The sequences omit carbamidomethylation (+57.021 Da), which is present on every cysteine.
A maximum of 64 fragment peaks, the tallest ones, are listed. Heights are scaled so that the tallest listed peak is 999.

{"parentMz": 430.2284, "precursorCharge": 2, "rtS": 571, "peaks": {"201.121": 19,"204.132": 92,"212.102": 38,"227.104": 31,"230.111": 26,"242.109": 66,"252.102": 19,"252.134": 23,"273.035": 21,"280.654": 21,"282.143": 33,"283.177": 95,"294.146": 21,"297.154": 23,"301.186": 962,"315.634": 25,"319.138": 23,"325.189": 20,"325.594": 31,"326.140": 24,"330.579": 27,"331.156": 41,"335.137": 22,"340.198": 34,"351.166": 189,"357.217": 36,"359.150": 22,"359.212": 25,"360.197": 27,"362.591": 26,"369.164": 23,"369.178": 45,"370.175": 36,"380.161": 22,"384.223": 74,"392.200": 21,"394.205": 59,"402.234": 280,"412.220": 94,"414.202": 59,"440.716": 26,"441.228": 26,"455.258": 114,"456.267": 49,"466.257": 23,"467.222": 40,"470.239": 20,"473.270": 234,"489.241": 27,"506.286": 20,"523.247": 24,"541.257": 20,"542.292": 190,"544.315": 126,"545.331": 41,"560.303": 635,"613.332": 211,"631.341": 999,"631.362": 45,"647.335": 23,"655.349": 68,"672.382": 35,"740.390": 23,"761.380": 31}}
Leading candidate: EVASATPGK
ID confidence: almost certain
Modifications: none | Elemental formula: C36H62N10O14 | Calculated mass: 858.4447 Da | Backbone bonds with an ion: 6 of 8 | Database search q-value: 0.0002
Explained peaks:
| m/z | ion |
|---|---|
| 201.12 | a2 |
| 204.13 | y2 |
| 212.10 | ASA-H2O internal |
| 230.11 | ASA internal |
| 280.65 | y6^2 |
| 282.14 | b3-H2O |
| 283.18 | y3-H2O |
| 301.19 | y3 |
| 369.18 | b4-H2O |
| 384.22 | y4-H2O |
| 402.23 | y4 |
| 455.26 | y5-H2O |
| 473.27 | y5 |
| 541.26 | b6-H2O |
| 542.29 | y6-H2O |
| 560.30 | y6 |
| 613.33 | y7-H2O |
| 631.34 | y7 |

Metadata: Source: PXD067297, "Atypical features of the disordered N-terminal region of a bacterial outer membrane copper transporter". The biological material was derived from Caulobacter vibrioides NA1000. Enzymatic digestion was performed using trypsin. Data were collected on timsTOF Pro.